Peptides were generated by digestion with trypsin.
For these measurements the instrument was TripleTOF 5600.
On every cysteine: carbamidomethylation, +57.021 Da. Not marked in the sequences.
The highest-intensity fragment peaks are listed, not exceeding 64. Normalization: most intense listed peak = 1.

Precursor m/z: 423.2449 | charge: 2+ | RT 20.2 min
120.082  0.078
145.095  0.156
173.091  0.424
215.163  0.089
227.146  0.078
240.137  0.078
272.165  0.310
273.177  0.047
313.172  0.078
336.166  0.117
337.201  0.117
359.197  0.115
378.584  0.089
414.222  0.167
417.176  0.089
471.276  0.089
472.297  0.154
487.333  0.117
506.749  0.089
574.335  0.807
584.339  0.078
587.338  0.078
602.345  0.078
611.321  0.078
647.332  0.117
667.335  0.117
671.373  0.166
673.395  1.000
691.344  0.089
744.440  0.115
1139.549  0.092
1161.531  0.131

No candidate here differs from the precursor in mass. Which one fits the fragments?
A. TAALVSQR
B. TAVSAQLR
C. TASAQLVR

Candidate B: TAVSAQLR. Matched b and y ions stand at 5 for A, 8 for B and 5 for C.

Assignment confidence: firm
Fragment ions: y5 at 574.335, y6 at 673.395, y6^2+ at 337.201, y7 at 744.440, b2 at 173.091, b3 at 272.165, b4 at 359.197, b7 at 671.373, a2 at 145.095